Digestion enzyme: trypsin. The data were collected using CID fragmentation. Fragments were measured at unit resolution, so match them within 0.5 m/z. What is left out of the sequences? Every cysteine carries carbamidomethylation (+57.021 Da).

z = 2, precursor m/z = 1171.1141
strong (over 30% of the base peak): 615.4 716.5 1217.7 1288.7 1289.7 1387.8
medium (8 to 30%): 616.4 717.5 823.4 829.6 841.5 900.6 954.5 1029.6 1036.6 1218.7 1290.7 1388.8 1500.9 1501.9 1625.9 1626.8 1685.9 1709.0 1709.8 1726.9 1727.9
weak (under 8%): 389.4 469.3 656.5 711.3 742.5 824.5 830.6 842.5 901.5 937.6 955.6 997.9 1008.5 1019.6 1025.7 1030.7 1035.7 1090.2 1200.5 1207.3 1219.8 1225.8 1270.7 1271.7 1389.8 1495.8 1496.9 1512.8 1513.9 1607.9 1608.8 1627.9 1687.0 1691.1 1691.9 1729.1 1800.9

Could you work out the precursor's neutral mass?
By the relation M = (m/z − 1.00728) × 2, M is 2340.214 Da.

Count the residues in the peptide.
22 amino acid residues.

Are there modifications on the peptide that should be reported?
No modifications to list.

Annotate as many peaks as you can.
y3 389.4
y5 615.4
y6 716.5
y7 829.6
y8 900.6
y9 1029.6
y11 1217.7
y12 1288.7
y13 1387.8
y14 1500.9
y16 1685.9
y17 1800.9
b6 656.5
b8 841.5
b9 954.5
b12 1225.8
b15 1512.8
b16 1625.9
b17 1726.9
y12-H2O 1270.7
b8-H2O 823.4
b9-NH3 937.6
b10-H2O 1035.7
b10-NH3 1036.6
b15-NH3 1495.8
b16-H2O 1607.9
b16-NH3 1608.8
b17-H2O 1709.0
b17-NH3 1709.8
a10 1025.7
y5 13C 616.4
y6 13C 717.5
y7 13C 830.6
b8 13C 842.5
y8 13C 901.5
b9 13C 955.6
y9 13C 1030.7
y11 13C 1218.7
y12 13C 1289.7
y13 13C 1388.8
b15-NH3 13C 1496.9
y14 13C 1501.9
b15 13C 1513.9
b16 13C 1626.8
y16 13C 1687.0
b17 13C 1727.9

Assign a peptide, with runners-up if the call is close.
1) LVVNDDGQLVATSEALTPEIEK	very strong, 99%

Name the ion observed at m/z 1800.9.
The peak at m/z 1800.9 is y17: the last 17 residues (DGQLVATSEALTPEIEK), charge 1+.

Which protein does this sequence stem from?
Leucine--tRNA ligase (leuS, Q6MQU3, Bdellovibrio bacteriovorus), residues 626 to 647.

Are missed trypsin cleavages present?
Count: 0.

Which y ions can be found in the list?
y3, y5, y6, y7, y8, y9, y11, y12, y13, y14, y16 and y17.